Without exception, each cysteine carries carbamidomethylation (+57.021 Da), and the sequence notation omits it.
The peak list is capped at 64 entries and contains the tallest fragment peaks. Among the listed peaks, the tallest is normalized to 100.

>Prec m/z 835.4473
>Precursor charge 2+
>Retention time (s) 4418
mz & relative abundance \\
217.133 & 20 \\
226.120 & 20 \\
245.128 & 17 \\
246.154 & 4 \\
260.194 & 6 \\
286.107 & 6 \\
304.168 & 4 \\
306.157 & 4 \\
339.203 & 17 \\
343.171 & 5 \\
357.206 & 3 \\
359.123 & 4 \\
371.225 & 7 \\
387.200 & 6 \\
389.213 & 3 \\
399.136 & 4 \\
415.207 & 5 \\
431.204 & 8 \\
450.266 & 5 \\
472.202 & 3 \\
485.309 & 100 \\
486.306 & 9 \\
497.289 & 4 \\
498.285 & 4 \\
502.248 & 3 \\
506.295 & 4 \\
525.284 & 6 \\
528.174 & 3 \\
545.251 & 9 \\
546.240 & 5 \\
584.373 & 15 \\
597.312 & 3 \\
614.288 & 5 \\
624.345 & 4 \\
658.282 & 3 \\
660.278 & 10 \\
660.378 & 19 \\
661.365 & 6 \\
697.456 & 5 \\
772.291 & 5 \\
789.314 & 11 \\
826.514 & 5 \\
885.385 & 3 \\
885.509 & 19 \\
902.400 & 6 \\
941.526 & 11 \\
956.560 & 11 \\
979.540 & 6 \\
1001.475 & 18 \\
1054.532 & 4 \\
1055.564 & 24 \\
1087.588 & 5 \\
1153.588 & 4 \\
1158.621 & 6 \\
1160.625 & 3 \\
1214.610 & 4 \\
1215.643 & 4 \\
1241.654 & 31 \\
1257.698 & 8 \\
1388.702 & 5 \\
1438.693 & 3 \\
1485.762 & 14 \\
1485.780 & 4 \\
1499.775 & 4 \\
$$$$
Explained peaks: {"260.194": "y2", "485.309": "y4", "584.373": "y5", "697.456": "y6", "826.514": "y7", "941.526": "y8", "1055.564": "y9", "1241.654": "y10", "1388.702": "y11", "1485.780": "y12", "371.225": "y3-NH3", "597.312": "b5-H2O", "339.203": "int(PQI)", "431.204": "int(PFW)", "472.202": "int(NDEI)", "545.251": "int(PFWN)", "660.278": "int(PFWND)", "789.314": "int(PFWNDE)"}
Ranked matches:
1. ALPFWNDEIVPQIK (0.99)
Chemical formula: C80H120N18O21 | Monoisotopic mass: 1668.8875 Da | Precursor error: -4.5 ppm | Explained intensity: 47% | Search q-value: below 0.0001 | Measured neutral mass: 1668.880 Da | Residues the ladder does not order: A1-L2, P11-Q12, I13-K14

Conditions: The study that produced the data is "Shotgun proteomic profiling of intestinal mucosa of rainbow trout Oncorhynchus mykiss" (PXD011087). Organism(s): Oncorhynchus mykiss. Rainbow trout were bath-exposed to Yersinia ruckeri biotype 1 (CSF007-82) or biotype 2 (A7959-11), or mock-exposed to sterile broth, and the posterior intestinal mucosa was sampled to profile proteome changes. Pools of three fish form three biological replicates per group; these runs are the information-dependent acquisition runs at 3 days post exposure. The sample: material: posterior intestinal mucosa; treatment: Yersinia ruckeri biotype 1 (CSF007-82) bath exposure; time: 3 days post exposure; extract: FASP tryptic digest. The digest was prepared with trypsin. Acquisition instrument: TripleTOF 5600.